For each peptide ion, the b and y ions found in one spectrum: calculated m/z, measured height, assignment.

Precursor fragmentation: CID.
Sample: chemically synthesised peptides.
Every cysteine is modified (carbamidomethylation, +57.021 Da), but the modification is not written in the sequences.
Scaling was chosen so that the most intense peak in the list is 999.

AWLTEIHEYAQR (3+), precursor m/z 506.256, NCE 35
152.0924 1 y2^2+
175.1190 2 y1
258.1237 154 b2
269.1426 1 y4^2+
303.1775 2 y2
333.6639 1 y5^2+
371.2078 32 b3
374.2146 3 y3
402.1934 9 y6^2+
426.2242 3 b7^2+
458.7354 28 y7^2+
472.2554 8 b4
490.7455 5 b8^2+
523.2567 11 y8^2+
537.2780 7 y4
572.2771 3 b9^2+
573.7805 164 y9^2+
601.2980 7 b5
607.7957 1 b10^2+
630.3226 999 y10^2+
666.3206 5 y5
671.8250 1 b11^2+
714.3821 6 b6
723.3622 16 y11^2+
803.3795 3 y6
851.4410 1 b7
916.4636 1 y7
980.4836 1 b8
1045.5061 1 y8

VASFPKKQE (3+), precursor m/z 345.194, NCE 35
148.0604 2 y1
171.1128 77 b2
258.1448 2 b3
266.6581 4 y4^2+
276.1190 1 y2
315.1845 25 y5^2+
315.6841 25 b6^2+
379.7316 24 b7^2+
388.7187 8 y6^2+
404.2140 3 y3
405.2133 1 b4
432.2347 585 y7^2+
443.7609 2 b8^2+
467.7533 999 y8^2+
502.2660 1 b5
532.3090 1 y4
629.3617 19 y5
630.3610 6 b6
758.4559 1 b7
776.4301 1 y6

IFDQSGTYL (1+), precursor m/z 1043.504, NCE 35
295.1652 2 y2
376.1867 28 b3
396.2129 4 y3
453.2344 9 y4
504.2453 129 b4
540.2664 43 y5
591.2773 91 b5
648.2988 54 b6
668.3250 67 y6
749.3464 242 b7
783.3519 135 y7
912.4098 999 b8
930.4203 35 y8

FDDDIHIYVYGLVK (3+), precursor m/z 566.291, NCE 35
180.1363 2 y3^2+
208.6470 6 y4^2+
246.1812 44 y2
263.1026 188 b2
290.1787 48 y5^2+
359.2653 53 y3
372.1534 87 b6^2+
378.1296 40 b3
416.2867 129 y4
421.2445 73 y7^2+
428.6954 161 b7^2+
493.1565 318 b4
510.2271 424 b8^2+
546.3160 282 y9^2+
579.3501 119 y5
602.8581 525 y10^2+
606.2406 80 b5
641.2930 24 b10^2+
660.3715 81 y11^2+
669.8037 55 b11^2+
678.4185 102 y6
717.8850 978 y12^2+
726.3457 107 b12^2+
743.2995 117 b6
775.3985 999 y13^2+
775.8799 999 b13^2+
841.4818 143 y7
856.3835 90 b7
954.5659 95 y8
1019.4469 66 b8
1118.5153 6 b9
1281.5786 3 b10
1338.6001 4 b11
1434.7627 2 y12

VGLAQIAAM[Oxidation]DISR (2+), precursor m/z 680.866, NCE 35
262.1510 88 y2
270.1812 34 b3
341.2183 59 b4
375.2350 52 y3
390.1895 5 y7^2+
446.7315 3 y8^2+
469.2769 130 b5
490.2620 117 y4
510.7608 23 y9^2+
546.2793 47 y10^2+
582.3610 248 b6
602.8214 41 y11^2+
631.3321 24 y12^2+
637.2974 176 y5
653.3981 303 b7
708.3345 462 y6
724.4352 75 b8
779.3716 999 y7
871.4706 75 b9
892.4557 490 y8
986.4976 54 b10
1020.5143 282 y9
1091.5514 92 y10
1099.5817 122 b11
1186.6136 42 b12
1204.6354 2 y11
1261.6569 3 y12

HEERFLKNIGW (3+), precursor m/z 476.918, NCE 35
198.5793 8 b3^2+
205.0972 285 y1
262.1186 264 y2
267.1088 140 b2
276.6299 83 b4^2+
309.1739 1 y5^2+
350.1641 20 b5^2+
375.2027 31 y3
396.1514 41 b3
406.7061 48 b6^2+
439.2502 6 y7^2+
489.2456 20 y4
517.3007 94 y8^2+
527.7751 246 b8^2+
552.2525 29 b4
581.8220 575 y9^2+
584.3171 795 b9^2+
612.8278 999 b10^2+
617.3406 35 y5
646.3433 730 y10^2+
699.3209 17 b5
730.4246 19 y6
812.4050 102 b6
877.4930 15 y7
940.4999 36 b7
1054.5428 1 b8

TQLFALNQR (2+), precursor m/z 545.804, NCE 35
175.1190 13 y1
230.1135 431 b2
301.1745 3 y5^2+
303.1775 54 y2
343.1976 304 b3
374.7086 3 y6^2+
417.2205 293 y3
431.2507 30 y7^2+
490.2660 158 b4
495.2800 17 y8^2+
530.3045 257 y4
561.3031 86 b5
601.3416 430 y5
674.3872 151 b6
748.4100 755 y6
788.4301 26 b7
861.4941 999 y7
916.4887 23 b8
989.5527 2 y8

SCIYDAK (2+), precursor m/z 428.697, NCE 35
147.1128 23 y1
218.1499 310 y2
248.0699 492 b2
333.1768 65 y3
361.1540 172 b3
385.1811 86 y6^2+
496.2402 457 y4
524.2173 30 b4
609.3243 999 y5
639.2443 271 b5
710.2814 13 b6
769.3549 9 y6

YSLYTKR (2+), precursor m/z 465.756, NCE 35
175.1190 115 y1
251.1026 223 b2
284.1661 55 y4^2+
303.2139 57 y2
340.7081 712 y5^2+
364.1867 51 b3
378.7000 1 b6^2+
384.2242 642 y6^2+
404.2616 493 y3
527.2500 24 b4
567.3250 999 y4
628.2977 14 b5
680.4090 818 y5
756.3926 19 b6
767.4410 274 y6

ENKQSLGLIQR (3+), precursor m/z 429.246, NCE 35
152.0924 1 y2^2+
175.1190 56 y1
208.6344 157 y3^2+
244.0928 9 b2
250.6268 2 b4^2+
265.1765 134 y4^2+
293.6872 335 y5^2+
294.1428 335 b5^2+
303.1775 447 y2
350.6848 207 b6^2+
372.1878 33 b3
379.1956 461 b7^2+
393.7452 18 y7^2+
416.2616 925 y3
435.7376 45 b8^2+
492.2797 75 b9^2+
500.2463 15 b4
521.8220 154 y9^2+
529.3456 194 y4
556.3090 30 b10^2+
578.8435 39 y10^2+
586.3671 999 y5
587.2784 347 b5
699.4512 16 y6
700.3624 37 b6
757.3839 87 b7
786.4832 3 y7
870.4680 13 b8
914.5418 1 y8
983.5520 1 b9

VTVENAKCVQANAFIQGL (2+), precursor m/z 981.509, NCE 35
300.1918 98 b3
317.1819 264 y3
429.2344 47 b4
430.2660 343 y4
501.2579 35 b9^2+
543.2773 70 b5
565.2872 15 b10^2+
577.3344 375 y5
600.8057 62 b11^2+
614.3144 193 b6
648.3715 228 y6
657.8271 62 b12^2+
674.8557 40 y12^2+
693.3457 474 b13^2+
710.3743 32 y13^2+
742.4094 150 b7
762.4145 440 y7
766.8799 286 b14^2+
767.3958 333 y14^2+
831.9171 149 y15^2+
833.4516 653 y8
881.4512 141 y16^2+
902.4400 247 b8
931.9751 26 y17^2+
961.5101 744 y9
1001.5084 773 b9
1060.5786 88 y10
1129.5670 999 b10
1200.6041 918 b11
1220.6093 175 y11
1314.6471 538 b12
1348.7042 170 y12
1385.6842 665 b13
1419.7413 78 y13
1532.7526 542 b14
1533.7842 634 y14
1645.8367 770 b15
1662.8268 10 y15
1761.8953 2 y16

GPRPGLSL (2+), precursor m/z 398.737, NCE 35
132.1019 227 y1
155.0815 20 b2
219.1339 630 y2
233.1321 2 b5^2+
289.6741 14 b6^2+
311.1826 365 b3
332.2180 29 y3
333.1901 594 b7^2+
370.2267 17 y7^2+
408.2354 2 b4
465.2568 22 b5
486.2922 371 y5
578.3409 999 b6
642.3933 22 y6
665.3729 657 b7

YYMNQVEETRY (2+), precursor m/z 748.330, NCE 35
327.1339 364 b2
338.1823 178 y2
349.1612 1 y5^2+
398.6954 1 y6^2+
439.2299 360 y3
458.1744 70 b3
462.7247 2 y7^2+
568.2725 498 y4
572.2173 96 b4
585.2664 213 y9^2+
657.7928 857 b10^2+
666.7981 164 y10^2+
697.3151 999 y5
700.2759 212 b5
796.3835 666 y6
799.3444 214 b6
924.4421 273 y7
928.3869 117 b7
1038.4851 654 y8
1057.4296 105 b8
1158.4772 71 b9
1169.5255 721 y9
1314.5784 12 b10
1332.5889 25 y10